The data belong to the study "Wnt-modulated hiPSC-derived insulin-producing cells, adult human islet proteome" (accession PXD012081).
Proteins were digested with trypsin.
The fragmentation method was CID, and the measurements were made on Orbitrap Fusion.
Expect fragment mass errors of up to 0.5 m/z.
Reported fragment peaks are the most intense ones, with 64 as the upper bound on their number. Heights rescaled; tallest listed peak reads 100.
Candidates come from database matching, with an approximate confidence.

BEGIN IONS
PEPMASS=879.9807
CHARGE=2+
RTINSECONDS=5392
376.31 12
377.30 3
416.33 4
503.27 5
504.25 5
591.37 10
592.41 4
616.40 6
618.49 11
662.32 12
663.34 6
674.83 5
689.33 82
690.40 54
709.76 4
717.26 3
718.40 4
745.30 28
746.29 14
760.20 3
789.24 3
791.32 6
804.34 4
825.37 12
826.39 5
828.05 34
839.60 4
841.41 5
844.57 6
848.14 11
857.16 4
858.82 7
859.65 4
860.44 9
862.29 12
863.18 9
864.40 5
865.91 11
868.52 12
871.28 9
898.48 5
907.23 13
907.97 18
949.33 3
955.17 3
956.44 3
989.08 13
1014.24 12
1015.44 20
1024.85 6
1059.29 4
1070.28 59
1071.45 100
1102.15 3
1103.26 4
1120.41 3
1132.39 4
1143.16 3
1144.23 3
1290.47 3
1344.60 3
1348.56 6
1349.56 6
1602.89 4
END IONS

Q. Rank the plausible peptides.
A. [TMT6plex]-GESIEPLDPSEK[TMT6plex], confident, 99%

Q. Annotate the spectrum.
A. y4 (689.33); b8 (1070.28); b5 (745.30); b5 isotope (746.29); y1 (376.31); y7 (1014.24); b4 (616.40); b3 (503.27); y5 (804.34); b2 (416.33); a5 (717.26); y1 isotope (377.30)

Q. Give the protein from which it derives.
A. Receptor tyrosine-protein kinase erbB-3 (ERBB3, P21860), residues 684 to 695.

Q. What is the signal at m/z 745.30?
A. The annotation at m/z 745.30 is b5, which stands for the first 5 residues (GESIE), charge 1+.

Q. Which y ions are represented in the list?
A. y1, y4, y5 and y7.

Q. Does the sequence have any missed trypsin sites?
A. The peptide contains none.